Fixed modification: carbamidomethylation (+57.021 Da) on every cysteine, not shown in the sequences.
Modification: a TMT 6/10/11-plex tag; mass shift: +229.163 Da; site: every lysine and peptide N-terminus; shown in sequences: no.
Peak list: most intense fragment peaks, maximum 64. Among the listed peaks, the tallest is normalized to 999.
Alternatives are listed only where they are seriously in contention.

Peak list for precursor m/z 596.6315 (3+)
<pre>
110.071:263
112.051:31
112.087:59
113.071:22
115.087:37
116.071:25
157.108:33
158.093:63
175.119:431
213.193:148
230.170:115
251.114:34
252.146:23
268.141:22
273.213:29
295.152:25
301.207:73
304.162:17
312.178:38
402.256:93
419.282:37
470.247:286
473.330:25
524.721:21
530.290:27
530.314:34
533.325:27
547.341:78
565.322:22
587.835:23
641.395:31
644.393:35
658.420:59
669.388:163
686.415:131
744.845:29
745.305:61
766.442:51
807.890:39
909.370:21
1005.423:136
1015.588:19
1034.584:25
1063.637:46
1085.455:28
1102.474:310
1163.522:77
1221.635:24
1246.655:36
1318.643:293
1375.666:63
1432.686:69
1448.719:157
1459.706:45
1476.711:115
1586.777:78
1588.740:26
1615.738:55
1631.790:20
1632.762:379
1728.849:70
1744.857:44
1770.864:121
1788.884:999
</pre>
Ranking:
#1 ATQRPPYCDGTHR (0.99)
Formula: C72[13C]4H119N24[15N]O23S
Monoisotopic mass: 1786.8736 Da
Mass error: -0.5 ppm
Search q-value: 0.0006
Protein: CDGSH iron-sulfur domain-containing protein 3, mitochondrial (CISD3, P0C7P0)
Residues: 102-114
Taxon: Homo sapiens
Measured neutral mass: 1786.873 Da
Stretches of unproven order: P6-Y7, C8-D9
Fragment annotation: 175.12 [y1 +R], 312.18 [y2 +H], 470.25 [y4 +GT], 745.31 [y6 +CD], 1005.42 [y8 +PY], 1102.47 [y9 +P], 301.21 [b1 +A], 402.26 [b2 +T], 530.31 [b3 +Q], 686.42 [b4 +R], 1318.64 [b9], 1375.67 [b10 +G], 1476.71 [b11 +T], 157.11 [y1-H2O], 158.09 [y1-NH3], 295.15 [y2-NH3], 1085.46 [y9-NH3], 669.39 [b4-NH3], 766.44 [b5-NH3], 273.21 [a1], 658.42 [a4], 1448.72 [a11], 110.07 [immonium H], 112.09 [immonium R-NH3], 230.17 [tag ion]

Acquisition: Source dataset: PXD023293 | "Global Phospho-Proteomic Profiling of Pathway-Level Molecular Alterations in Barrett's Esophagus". The biological source of the sample is Homo sapiens. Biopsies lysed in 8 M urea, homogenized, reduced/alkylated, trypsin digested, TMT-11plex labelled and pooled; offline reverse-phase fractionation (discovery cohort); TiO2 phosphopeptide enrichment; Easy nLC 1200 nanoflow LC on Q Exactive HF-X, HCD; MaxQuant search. Sample details: material: esophageal biopsy; multiplexed: Barrett's esophagus, paired adjacent normal and non-Barrett's control biopsies. The proteins underwent trypsin digestion. Which instrument? Q Exactive HF-X. Note that fragments of known charge are reported as if singly charged.